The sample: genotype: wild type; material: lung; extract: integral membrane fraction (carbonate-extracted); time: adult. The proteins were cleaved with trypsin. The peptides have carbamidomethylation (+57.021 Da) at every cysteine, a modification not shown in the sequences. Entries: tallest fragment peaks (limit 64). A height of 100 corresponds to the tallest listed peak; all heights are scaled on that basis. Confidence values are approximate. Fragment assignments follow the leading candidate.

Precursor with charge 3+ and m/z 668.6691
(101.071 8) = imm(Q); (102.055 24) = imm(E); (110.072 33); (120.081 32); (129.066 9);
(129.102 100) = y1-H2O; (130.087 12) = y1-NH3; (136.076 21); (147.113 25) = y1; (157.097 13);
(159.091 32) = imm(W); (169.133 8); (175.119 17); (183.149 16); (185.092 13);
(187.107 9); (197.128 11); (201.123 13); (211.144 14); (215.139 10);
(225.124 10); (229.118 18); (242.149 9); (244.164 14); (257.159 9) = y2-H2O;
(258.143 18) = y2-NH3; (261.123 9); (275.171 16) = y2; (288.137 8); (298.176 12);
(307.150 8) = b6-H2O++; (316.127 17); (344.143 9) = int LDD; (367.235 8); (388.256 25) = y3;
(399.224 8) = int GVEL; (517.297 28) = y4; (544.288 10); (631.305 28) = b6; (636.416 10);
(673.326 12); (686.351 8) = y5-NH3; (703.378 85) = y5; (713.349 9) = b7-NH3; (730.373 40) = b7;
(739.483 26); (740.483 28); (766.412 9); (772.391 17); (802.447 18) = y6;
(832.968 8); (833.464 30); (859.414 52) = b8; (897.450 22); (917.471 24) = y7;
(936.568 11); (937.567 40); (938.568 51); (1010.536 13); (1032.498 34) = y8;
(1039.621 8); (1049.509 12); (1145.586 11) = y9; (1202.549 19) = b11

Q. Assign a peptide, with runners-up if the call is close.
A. KTENTGVELDDVWELQK [high]